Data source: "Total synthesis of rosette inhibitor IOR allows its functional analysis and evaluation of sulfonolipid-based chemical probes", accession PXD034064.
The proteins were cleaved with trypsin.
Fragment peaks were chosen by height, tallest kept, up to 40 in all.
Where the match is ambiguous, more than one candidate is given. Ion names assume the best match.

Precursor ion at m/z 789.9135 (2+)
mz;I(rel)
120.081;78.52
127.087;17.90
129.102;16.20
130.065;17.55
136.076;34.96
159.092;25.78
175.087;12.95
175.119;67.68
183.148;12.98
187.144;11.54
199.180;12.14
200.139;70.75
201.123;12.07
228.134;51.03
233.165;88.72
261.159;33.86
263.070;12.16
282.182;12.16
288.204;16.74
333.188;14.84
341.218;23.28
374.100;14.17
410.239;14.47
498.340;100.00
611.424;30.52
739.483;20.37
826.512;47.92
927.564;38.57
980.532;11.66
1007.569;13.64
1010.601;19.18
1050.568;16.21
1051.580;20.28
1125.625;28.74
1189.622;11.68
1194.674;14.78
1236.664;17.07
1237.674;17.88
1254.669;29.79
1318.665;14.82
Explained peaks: {"y1": 175.119, "y2": 288.204, "y4": 498.340, "y5": 611.424, "y6": 739.483, "y7": 826.512, "y8": 927.564, "y10": 1189.622, "y11": 1318.665, "b2": 261.159, "y9-CH4SO": 1010.601, "y10-CH4SO": 1125.625, "y11-CH4SO": 1254.669, "a2": 233.165, "int DM(ox)": 263.070, "immonium F": 120.081}
First choice: LFEDM(ox)TSQLPILR [secure]
Monoisotopic mass: 1577.8123 Da; Precursor mass error: +0.1 ppm; Intensity explained: 57%; Bond coverage: 9 of 12; Protein: Uncharacterized protein (PTSG_09777, F2UP12); Observed mass: 1577.812 Da